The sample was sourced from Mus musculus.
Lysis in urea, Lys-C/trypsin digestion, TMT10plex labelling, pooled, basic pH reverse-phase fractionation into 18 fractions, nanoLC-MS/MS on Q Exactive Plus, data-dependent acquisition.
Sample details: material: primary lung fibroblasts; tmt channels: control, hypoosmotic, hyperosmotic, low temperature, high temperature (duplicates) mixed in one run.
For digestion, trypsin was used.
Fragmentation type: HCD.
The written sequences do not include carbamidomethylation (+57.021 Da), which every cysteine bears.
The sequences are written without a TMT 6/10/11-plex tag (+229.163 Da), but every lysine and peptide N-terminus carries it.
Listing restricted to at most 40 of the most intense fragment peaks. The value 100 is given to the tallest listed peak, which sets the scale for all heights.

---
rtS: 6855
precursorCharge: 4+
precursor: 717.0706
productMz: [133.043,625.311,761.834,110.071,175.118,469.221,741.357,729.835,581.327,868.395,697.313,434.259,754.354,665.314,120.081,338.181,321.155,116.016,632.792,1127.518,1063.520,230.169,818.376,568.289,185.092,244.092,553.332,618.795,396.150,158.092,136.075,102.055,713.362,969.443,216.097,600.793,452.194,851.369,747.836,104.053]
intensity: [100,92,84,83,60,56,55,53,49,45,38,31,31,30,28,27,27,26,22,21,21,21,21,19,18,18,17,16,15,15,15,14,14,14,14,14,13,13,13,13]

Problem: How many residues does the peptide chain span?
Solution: Number of residues: 22.

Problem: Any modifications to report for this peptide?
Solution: Yes, the peptide has oxidation on M6.

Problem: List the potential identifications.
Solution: FGFCPM[Oxidation]AAHEEICTTNEGVMYR (confidence 0.99)

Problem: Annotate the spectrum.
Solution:
133.043,immonium C(cam)
625.311,y5
761.834,b11²⁺
110.071,immonium H
175.118,y1
469.221,y3
741.357,b4
581.327,b3
868.395,y7
697.313,b10²⁺
434.259,b2
754.354,y6
120.081,immonium F
338.181,y2
321.155,y2-NH3
632.792,b9²⁺
1127.518,b8
1063.520,b8-CH4SO
230.169,whole tag
818.376,b12²⁺
568.289,y4
244.092,int. NE
553.332,a3
396.150,int. HEE
158.092,y1-NH3
136.075,immonium Y
102.055,immonium E
713.362,a4
969.443,y8
216.097,int. TN
452.194,y3-NH3
851.369,y7-NH3
104.053,immonium M

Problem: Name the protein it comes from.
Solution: Fibronectin (Fn1, P11276), residues 458 to 479.

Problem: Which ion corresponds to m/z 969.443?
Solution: That's y8 at m/z 969.443, in other words the last 8 residues (TNEGVMYR), charge 1+.

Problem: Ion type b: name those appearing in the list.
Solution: b2, b3, b4, b8, b9, b10, b11 and b12.

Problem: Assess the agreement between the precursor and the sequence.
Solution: That is an error of -2.1 ppm, since the calculated m/z is 717.0721.